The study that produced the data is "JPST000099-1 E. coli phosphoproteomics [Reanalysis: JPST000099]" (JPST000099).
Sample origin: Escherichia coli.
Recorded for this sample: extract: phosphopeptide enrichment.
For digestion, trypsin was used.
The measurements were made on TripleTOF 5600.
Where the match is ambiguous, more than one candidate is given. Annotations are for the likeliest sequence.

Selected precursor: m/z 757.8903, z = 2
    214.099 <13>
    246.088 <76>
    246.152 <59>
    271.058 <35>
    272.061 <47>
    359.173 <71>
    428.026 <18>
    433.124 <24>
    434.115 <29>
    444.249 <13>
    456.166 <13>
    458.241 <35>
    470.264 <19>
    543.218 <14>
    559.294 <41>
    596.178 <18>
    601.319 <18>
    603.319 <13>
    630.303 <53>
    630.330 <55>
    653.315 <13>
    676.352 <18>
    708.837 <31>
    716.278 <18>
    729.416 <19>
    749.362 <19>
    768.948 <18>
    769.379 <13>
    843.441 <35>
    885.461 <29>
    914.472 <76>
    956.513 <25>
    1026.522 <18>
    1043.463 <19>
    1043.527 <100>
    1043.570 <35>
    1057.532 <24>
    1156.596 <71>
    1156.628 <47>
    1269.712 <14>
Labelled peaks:
- 246.088: b2+
- 246.152: y2+
- 359.173: b3+
- 458.241: y4+
- 470.264: internal NIIE
- 559.294: y5+
- 630.330: y6+
- 749.362: parent-NH3++
- 843.441: y8+
- 885.461: b8+
- 914.472: y9+
- 956.513: b9+
- 1043.527: y10+
- 1057.532: b10+
- 1156.596: y11+
- 1269.712: y12+
Proposed sequence: MNIIEANVATPDAR
Posterior probability: 99%
Modifications: none
Share of listed intensity explained: 57%
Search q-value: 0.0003
From protein: 6,7-dimethyl-8-ribityllumazine synthase (ribH, P61717)
Protein positions: 1-14
Neutral mass: 1513.766 Da
Residues whose order the peaks leave open: M1-N2, N7-V8, P11-D12, A13-R14